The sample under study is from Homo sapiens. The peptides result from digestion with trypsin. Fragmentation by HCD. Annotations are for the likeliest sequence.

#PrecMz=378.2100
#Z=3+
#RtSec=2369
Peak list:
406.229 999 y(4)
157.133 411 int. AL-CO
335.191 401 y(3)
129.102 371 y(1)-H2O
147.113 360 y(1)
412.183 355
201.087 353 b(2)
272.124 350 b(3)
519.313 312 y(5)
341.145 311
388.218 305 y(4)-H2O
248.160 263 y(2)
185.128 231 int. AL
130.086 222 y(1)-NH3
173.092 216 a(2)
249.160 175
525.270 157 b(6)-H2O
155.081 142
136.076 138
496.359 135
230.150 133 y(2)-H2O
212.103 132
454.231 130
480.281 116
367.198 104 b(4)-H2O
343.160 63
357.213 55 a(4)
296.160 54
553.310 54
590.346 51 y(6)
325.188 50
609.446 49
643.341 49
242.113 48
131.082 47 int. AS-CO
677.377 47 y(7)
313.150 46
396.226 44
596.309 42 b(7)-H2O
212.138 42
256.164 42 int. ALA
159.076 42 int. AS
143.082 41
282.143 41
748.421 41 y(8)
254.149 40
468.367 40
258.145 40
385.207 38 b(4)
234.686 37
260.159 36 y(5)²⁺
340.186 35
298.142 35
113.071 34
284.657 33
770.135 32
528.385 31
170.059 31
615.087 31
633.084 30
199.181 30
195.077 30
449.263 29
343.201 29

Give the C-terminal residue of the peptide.
Lysine, written K.

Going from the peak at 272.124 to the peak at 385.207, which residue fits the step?
Spacing 113.083 -> leucine or isoleucine (L/I), residue mass 113.084.

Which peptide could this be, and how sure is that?
AEALASAIASTK [99%]

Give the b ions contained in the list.
b2, b3 and b4.

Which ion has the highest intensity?
m/z 406.229 is identified as y(4), representing the last 4 residues (ASTK), charge 1+.

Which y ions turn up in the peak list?
y1, y2, y3, y4, y5, y6, y7 and y8.